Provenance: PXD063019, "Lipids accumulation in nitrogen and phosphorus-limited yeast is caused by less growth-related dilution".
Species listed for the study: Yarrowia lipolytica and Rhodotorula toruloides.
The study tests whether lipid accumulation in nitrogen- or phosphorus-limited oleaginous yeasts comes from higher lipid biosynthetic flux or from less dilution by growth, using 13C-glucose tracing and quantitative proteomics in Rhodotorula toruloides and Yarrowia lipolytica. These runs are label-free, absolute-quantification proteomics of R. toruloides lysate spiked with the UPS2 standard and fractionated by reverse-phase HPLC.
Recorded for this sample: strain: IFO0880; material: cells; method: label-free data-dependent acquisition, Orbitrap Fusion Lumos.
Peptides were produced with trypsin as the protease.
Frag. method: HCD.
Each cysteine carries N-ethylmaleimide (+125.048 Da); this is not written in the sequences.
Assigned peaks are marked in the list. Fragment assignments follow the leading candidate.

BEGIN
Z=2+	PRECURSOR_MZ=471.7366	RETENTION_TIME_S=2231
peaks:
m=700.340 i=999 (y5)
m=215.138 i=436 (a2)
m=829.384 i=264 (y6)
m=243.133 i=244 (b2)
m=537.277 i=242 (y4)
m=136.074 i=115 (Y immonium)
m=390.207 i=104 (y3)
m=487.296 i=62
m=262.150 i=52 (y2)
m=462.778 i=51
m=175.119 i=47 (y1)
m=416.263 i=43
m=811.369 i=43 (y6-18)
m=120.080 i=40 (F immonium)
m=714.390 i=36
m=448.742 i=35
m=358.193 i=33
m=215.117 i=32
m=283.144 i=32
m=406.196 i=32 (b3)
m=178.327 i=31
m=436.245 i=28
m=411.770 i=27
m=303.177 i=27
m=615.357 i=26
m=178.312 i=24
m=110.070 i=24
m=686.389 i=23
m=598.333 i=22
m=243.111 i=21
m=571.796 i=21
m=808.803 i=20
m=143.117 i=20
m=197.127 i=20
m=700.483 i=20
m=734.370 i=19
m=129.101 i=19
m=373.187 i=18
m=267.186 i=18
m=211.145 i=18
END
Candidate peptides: {"LEYFQSR": 0.99}
Molecular formula: C43H63N11O13 | Calculated mass: 941.4607 Da | Error: -2.2 ppm | Cleavages seen: 6 of 6 | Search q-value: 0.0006 | Measured neutral mass: 941.459 Da